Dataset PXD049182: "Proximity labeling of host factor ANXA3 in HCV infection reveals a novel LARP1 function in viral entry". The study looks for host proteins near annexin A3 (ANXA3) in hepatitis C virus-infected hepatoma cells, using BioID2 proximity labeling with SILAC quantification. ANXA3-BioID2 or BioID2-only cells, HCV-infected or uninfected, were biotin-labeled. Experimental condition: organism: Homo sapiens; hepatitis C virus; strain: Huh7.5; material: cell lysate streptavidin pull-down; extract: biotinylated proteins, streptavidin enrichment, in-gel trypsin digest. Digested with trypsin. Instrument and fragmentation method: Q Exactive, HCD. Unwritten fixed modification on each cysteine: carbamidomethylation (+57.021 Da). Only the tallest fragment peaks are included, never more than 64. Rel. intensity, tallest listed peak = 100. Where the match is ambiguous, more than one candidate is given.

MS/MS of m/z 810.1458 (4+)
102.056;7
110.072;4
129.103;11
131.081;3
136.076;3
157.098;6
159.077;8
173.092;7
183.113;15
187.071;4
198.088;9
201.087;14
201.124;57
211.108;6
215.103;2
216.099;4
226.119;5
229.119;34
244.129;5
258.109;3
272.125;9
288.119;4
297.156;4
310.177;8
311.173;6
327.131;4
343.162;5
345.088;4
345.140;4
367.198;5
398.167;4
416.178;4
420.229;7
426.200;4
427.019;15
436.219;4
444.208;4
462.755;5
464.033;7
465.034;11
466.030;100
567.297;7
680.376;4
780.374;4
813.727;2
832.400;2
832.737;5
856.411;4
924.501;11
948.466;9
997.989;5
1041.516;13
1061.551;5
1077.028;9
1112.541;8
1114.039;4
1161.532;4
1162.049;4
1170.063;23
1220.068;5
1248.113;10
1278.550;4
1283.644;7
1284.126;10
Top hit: EVVGSAEAGVDAASVSEEFRADHPFLFCIK
Reliability: 90%
Modifications: only the fixed ones
Precursor error: +2.9 ppm
Intensity explained: 62%
Backbone bonds with an ion: 14 of 29
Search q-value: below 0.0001
From protein: Ovalbumin (SERPINB14, P01012)
Peak identities: {"a1": 102.056, "imm(H)": 110.072, "y1-H2O": 129.103, "int SA-CO": 131.081, "int VG": 157.098, "int SA": 159.077, "int AE-CO": 173.092, "int DA": 187.071, "int GSA-H2O": 198.088, "int AE": 201.087, "a2": 201.124, "b2-H2O": 211.108, "int VD": 215.103, "int GSA": 216.099, "int VGS-H2O": 226.119, "b2": 229.119, "int VGS": 244.129, "int EAG": 258.109, "int AEA": 272.125, "int SAE": 288.119, "b3-H2O": 310.177, "int AGVD": 343.162, "int GSAE": 345.140, "b4-H2O": 367.198, "y3": 420.229, "y7(2+)": 462.755, "y4": 567.297, "y5": 680.376, "y20(3+)": 780.374, "y22(3+)": 832.400, "y22(3+) iso1": 832.737, "y7": 924.501, "y15(2+)": 948.466, "y16(2+)": 997.989, "y17(2+)": 1041.516, "y8": 1061.551, "y18(2+)": 1077.028, "y19(2+)": 1112.541, "y20-NH3(2+)": 1161.532, "y20(2+)": 1170.063, "y22(2+)": 1248.113, "y23(2+)": 1283.644}